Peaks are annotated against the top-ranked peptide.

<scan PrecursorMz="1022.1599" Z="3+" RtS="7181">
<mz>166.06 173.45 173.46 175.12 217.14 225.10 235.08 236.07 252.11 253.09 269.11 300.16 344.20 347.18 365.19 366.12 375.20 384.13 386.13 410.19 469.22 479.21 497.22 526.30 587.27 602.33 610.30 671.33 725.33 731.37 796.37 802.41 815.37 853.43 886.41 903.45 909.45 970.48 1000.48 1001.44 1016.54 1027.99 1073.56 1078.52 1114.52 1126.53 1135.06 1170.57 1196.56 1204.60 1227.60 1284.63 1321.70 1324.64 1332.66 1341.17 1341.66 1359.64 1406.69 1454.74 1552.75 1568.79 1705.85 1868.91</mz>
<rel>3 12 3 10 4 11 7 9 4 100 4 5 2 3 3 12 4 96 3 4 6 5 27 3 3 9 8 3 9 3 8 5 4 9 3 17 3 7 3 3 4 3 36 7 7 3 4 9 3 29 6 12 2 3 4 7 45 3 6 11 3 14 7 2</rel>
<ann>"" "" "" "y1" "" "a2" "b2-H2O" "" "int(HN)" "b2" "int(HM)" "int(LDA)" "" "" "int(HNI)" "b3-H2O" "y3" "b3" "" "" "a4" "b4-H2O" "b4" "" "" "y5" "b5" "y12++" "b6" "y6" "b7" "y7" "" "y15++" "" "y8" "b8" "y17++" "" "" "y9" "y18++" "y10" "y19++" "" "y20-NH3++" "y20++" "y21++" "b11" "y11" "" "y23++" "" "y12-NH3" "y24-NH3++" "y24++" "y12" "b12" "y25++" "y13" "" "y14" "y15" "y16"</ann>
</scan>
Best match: DHMILDALTDAYHNIHMGITAENIAER - high, 99%
Molecular formula: C131H206N38O43S2
Precursor error: +1.2 ppm
Matched intensity: 88%
Cleavages seen: 23 of 26
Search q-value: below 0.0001
Protein: Acetyl-CoA C-acetyltransferase (atoB, D5RE94)
Position in protein: 142-168
Precursor neutral mass: 3063.458 Da

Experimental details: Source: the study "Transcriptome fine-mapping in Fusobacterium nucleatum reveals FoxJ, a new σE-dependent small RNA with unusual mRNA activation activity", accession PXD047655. Sampled organism(s): Fusobacterium nucleatum subsp. nucleatum ATCC 23726. The peptides come from proteins digested with trypsin. MS instrument: Orbitrap Fusion | fragmentation: HCD.